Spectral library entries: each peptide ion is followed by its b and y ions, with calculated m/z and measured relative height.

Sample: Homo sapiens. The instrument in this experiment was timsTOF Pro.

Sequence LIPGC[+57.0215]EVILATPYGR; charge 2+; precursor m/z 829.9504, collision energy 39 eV
989.578|100 = y9;
492.257|73 = y4;
777.425|53 = y7;
890.509|53 = y8;
769.391|52 = b7;
664.341|50 = y6;
670.323|39 = b6;
541.280|33 = b5;
593.304|7 = y5;
1278.651|7 = y11

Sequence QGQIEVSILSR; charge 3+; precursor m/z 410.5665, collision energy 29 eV
488.319|100 = y4;
655.341|87 = b6;
575.351|81 = y5;
375.235|68 = y3;
556.273|45 = b5;
742.373|6 = b7

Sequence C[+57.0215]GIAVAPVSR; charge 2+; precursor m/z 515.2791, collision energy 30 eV
699.415|100 = y7;
812.499|85 = y8;
529.309|45 = y5;
458.272|32 = y4;
402.181|31 = b4;
331.143|30 = b3;
628.378|29 = y6;
869.520|17 = y9

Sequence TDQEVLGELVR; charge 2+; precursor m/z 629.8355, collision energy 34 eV
686.420|100 = y6;
345.140|68 = b3;
573.336|65 = y5;
516.314|63 = y4;
573.251|49 = b5;
914.531|49 = y8;
474.183|46 = b4;
785.488|44 = y7;
872.400|41 = b8;
686.336|20 = b6

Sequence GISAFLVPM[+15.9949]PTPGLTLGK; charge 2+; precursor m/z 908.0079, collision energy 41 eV
688.403|100 = b7;
418.266|74 = y4;
1127.613|71 = y11;
1030.560|66 = y10;
685.424|63 = y7;
1226.681|61 = y12;
1130.591|41 = b11;
589.334|30 = b6;
476.250|24 = b5;
1339.765|24 = y13;
1227.644|17 = b12

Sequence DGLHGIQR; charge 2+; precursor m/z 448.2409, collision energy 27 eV
473.283|100 = y4;
610.342|85 = y5;
303.178|45 = y2;
593.304|37 = b6;
416.262|37 = y3;
721.363|28 = b7;
723.426|19 = y6

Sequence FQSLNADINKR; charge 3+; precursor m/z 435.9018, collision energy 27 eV
645.368|100 = y5;
830.448|87 = y7;
716.405|82 = y6;
417.257|65 = y3;
323.188|47 = y5++;
415.728|42 = y7++;
358.706|39 = y6++;
472.270|37 = y8++;
530.341|36 = y4;
476.250|35 = b4;
515.786|35 = y9++;
363.166|29 = b3;
776.357|20 = b7;
276.134|17 = b2;
590.293|12 = b5;
1030.564|9 = y9;
943.532|9 = y8

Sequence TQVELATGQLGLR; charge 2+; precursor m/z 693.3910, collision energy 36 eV
1156.668|100 = y11;
928.557|95 = y9;
928.473|70 = b9;
230.114|62 = b2;
815.473|58 = y8;
329.182|49 = b3;
1057.600|49 = y10;
571.309|44 = b5;
744.436|39 = y7;
643.389|39 = y6;
458.225|30 = b4;
586.367|18 = y5;
345.224|12 = y3

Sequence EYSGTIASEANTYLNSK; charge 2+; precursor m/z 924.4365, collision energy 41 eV
651.298|100 = b6;
348.188|88 = y3;
1310.659|81 = y12;
839.426|79 = y7;
293.113|72 = b2;
1197.575|70 = y11;
624.335|67 = y5;
722.336|65 = b7;
1126.537|60 = y10;
1468.728|59 = y14;
910.463|56 = y8;
538.214|56 = b5;
461.272|52 = y4;
380.145|51 = b3;
1039.505|49 = y9;
1123.490|48 = b11;
725.383|44 = y6;
437.167|44 = b4;
938.410|41 = b9;
1009.447|6 = b10

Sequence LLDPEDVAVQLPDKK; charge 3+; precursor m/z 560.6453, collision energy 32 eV
827.499|100 = y7;
669.867|73 = y12++;
683.325|65 = b6;
727.380|50 = y13++;
997.604|48 = y9;
728.430|44 = y6;
275.208|44 = y2;
390.235|41 = y3;
600.372|39 = y5;
1338.726|37 = y12;
487.287|31 = y4;
1193.641|26 = b11;
1112.631|24 = y10;
898.536|24 = y8